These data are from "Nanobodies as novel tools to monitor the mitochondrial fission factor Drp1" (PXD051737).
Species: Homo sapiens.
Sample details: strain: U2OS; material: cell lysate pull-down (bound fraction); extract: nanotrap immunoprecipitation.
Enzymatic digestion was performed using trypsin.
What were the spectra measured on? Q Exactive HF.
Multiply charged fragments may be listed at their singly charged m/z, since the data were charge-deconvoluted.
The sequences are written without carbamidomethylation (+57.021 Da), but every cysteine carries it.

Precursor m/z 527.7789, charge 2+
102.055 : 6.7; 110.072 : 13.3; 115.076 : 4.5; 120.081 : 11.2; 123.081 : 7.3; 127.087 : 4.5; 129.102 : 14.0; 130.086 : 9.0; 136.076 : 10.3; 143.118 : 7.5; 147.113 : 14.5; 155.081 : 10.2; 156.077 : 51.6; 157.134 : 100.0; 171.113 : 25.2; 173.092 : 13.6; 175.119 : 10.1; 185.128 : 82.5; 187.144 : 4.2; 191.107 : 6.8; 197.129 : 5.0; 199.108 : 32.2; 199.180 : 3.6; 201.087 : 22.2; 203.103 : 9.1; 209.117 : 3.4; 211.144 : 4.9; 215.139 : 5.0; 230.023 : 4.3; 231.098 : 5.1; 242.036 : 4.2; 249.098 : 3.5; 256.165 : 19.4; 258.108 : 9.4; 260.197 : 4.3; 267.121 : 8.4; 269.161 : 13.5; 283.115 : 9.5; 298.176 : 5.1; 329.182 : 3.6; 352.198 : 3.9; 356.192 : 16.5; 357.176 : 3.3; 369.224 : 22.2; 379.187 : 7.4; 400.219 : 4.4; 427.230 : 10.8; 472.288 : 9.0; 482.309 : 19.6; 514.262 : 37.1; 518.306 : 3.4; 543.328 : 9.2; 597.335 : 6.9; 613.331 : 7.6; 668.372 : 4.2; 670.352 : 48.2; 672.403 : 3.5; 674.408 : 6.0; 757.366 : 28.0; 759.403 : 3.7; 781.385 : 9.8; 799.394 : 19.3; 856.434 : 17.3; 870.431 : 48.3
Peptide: ALAEGVSASLH
Est. probability: 0.99
Chemical formula: C45H75N13O16 | Precursor error: -2.1 ppm | Explained intensity: 57% | Cleavages seen: 9 of 10 | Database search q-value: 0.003 | Source protein: Protein deacetylase HDAC6 (HDAC6, Q9UBN7) | Organism: Homo sapiens | Termini: one end was not made by the enzyme | Stretches of unproven order: A1-L2
Ion assignments:
102.055 : 6.7 = imm E; 110.072 : 13.3 = imm H; 115.076 : 4.5 = unassigned; 120.081 : 11.2 = unassigned; 123.081 : 7.3 = unassigned; 127.087 : 4.5 = unassigned; 129.102 : 14.0 = unassigned; 130.086 : 9.0 = unassigned; 136.076 : 10.3 = unassigned; 143.118 : 7.5 = unassigned; 147.113 : 14.5 = unassigned; 155.081 : 10.2 = unassigned; 156.077 : 51.6 = y1; 157.134 : 100.0 = a2; 171.113 : 25.2 = unassigned; 173.092 : 13.6 = int. AE-CO; 175.119 : 10.1 = unassigned; 185.128 : 82.5 = b2; 187.144 : 4.2 = unassigned; 191.107 : 6.8 = unassigned; 197.129 : 5.0 = unassigned; 199.108 : 32.2 = unassigned; 199.180 : 3.6 = unassigned; 201.087 : 22.2 = int. AE; 203.103 : 9.1 = unassigned; 209.117 : 3.4 = unassigned; 211.144 : 4.9 = unassigned; 215.139 : 5.0 = unassigned; 230.023 : 4.3 = unassigned; 231.098 : 5.1 = unassigned; 242.036 : 4.2 = unassigned; 249.098 : 3.5 = unassigned; 256.165 : 19.4 = b3; 258.108 : 9.4 = int. AEG; 260.197 : 4.3 = unassigned; 267.121 : 8.4 = unassigned; 269.161 : 13.5 = y2; 283.115 : 9.5 = unassigned; 298.176 : 5.1 = unassigned; 329.182 : 3.6 = unassigned; 352.198 : 3.9 = unassigned; 356.192 : 16.5 = y3; 357.176 : 3.3 = int. AEGV; 369.224 : 22.2 = unassigned; 379.187 : 7.4 = unassigned; 400.219 : 4.4 = unassigned; 427.230 : 10.8 = y4; 472.288 : 9.0 = unassigned; 482.309 : 19.6 = unassigned; 514.262 : 37.1 = y5; 518.306 : 3.4 = unassigned; 543.328 : 9.2 = unassigned; 597.335 : 6.9 = unassigned; 613.331 : 7.6 = y6; 668.372 : 4.2 = unassigned; 670.352 : 48.2 = y7; 672.403 : 3.5 = unassigned; 674.408 : 6.0 = unassigned; 757.366 : 28.0 = unassigned; 759.403 : 3.7 = unassigned; 781.385 : 9.8 = y8-H2O; 799.394 : 19.3 = y8; 856.434 : 17.3 = unassigned; 870.431 : 48.3 = y9